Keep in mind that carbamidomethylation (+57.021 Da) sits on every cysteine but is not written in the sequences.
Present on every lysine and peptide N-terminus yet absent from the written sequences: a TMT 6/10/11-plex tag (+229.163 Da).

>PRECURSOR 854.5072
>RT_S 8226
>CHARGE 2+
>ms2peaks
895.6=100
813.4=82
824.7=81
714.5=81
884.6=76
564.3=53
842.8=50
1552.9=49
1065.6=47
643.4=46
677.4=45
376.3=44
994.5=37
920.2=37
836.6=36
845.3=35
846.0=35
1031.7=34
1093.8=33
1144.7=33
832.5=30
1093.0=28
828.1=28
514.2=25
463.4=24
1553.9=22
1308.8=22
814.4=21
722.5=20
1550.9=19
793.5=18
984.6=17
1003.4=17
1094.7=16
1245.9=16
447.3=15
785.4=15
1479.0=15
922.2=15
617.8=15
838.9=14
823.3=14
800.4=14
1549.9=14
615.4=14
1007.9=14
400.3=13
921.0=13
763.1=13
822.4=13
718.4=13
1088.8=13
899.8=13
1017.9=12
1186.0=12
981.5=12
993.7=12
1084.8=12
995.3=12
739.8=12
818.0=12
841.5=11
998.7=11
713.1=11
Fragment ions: y1 at 376.3; b2 at 400.3; y2 at 463.4; b3 at 514.2; y3 at 564.3; a4 at 615.4; b4 at 643.4; y4 at 677.4; b5 at 714.5; b6 at 813.4; b6 13C at 814.4; y5 at 824.7; parent-H2O^2 at 845.3; b7 at 884.6; y6 at 895.6; y7 at 994.5; b8 at 1031.7; y8 at 1065.6; b9 at 1144.7; b10 at 1245.9; y10 at 1308.8
Candidate: GLNEAVAFLTSK
Posterior probability: 0.99
PTMs: only the fixed ones
Theoretical neutral mass: 1706.9973 Da
Share of listed intensity explained: 54%
Bonds covered: 10 of 11
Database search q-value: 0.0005
Protein's organism: Paratrimastix pyriformis
Precursor neutral mass: 1707.000 Da
Peptide ends: one end was not made by the enzyme

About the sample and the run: The analysed material came from Paratrimastix pyriformis. Recorded for this sample: material: cells; tmt channels: differential centrifugation subcellular fractions (LOPIT). For digestion, trypsin was used. Tandem mass spectra were obtained on Orbitrap Fusion by means of CID fragmentation. Fragments were measured at unit resolution, so match them within 0.5 m/z.